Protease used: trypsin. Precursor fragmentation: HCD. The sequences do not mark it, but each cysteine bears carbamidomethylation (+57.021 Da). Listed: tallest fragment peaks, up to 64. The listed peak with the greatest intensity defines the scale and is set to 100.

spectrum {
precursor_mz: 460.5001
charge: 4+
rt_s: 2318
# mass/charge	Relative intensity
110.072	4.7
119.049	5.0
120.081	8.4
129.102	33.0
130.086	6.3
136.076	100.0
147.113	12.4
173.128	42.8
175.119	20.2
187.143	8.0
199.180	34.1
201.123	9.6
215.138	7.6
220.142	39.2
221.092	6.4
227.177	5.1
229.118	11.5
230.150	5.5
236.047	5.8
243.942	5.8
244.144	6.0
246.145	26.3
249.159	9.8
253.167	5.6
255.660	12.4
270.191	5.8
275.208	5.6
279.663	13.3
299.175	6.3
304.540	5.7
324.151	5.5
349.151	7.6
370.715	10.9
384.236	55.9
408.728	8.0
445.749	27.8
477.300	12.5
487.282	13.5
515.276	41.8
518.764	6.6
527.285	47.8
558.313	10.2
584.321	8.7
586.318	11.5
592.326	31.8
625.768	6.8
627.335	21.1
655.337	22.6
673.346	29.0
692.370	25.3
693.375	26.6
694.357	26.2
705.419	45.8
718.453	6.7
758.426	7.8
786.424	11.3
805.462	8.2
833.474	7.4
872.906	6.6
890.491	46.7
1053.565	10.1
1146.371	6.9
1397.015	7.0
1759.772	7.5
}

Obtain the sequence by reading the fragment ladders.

A neutral mass of 1837.971 Da follows from the precursor at m/z 460.5001 with charge 4+.

y ladder, read from the C-terminal end, beginning with water plus a proton (19.018):
y1 147.113: +128.095 = K
y2 275.208: +128.095 = K
y4 477.300: +202.092 = tentatively A + M, or T + T, order unknown
y5 592.326: +115.026 = D
y6 705.419: +113.093 = L/I
y7 833.474: +128.055 = Q
y8 890.491: +57.017 = G
y9 1053.565: +163.074 = Y
From the final y ion to the whole peptide (MH+): 785.41 = a stretch that the mass alone does not identify

b series, read from the N-terminus, beginning at a proton (1.007):
b2 270.191: +269.184 = tentatively L/I + R, order unknown
b3 384.236: +114.045 = N
b4 515.276: +131.040 = M
b5 586.318: +71.042 = A
b6 673.346: +87.028 = S
b7 786.424: +113.078 = L/I

These steps get as far as <269.184>NMASLYGQLD<202.092>KK, leaving the gaps open. L stands for leucine or isoleucine, which have the same mass.

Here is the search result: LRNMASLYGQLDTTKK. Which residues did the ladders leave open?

- LR: calculated 269.185, observed 269.184
- TT: calculated 202.095, observed 202.092
Total: 1837.972 Da calculated, 1837.971 Da from the precursor.

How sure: 0.99
Matched peaks:
ion	m/z
y1-H2O	129.102
y1-NH3	130.086
Imm-Y	136.076
y1	147.113
internal SL-CO	173.128
internal SL	201.123
internal YG	221.092
internal LD	229.118
y4-H2O^2	230.150
b2-NH3	253.167
b2	270.191
y2	275.208
internal YGQ	349.151
b3	384.236
y7-NH3^2	408.728
y8^2	445.749
y4	477.300
a4	487.282
b4	515.276
y9-NH3^2	518.764
y9^2	527.285
b5	586.318
y5	592.326
y11^2	627.335
b6-H2O	655.337
b6	673.346
y6	705.419
b7	786.424
y7	833.474
y8	890.491
y9	1053.565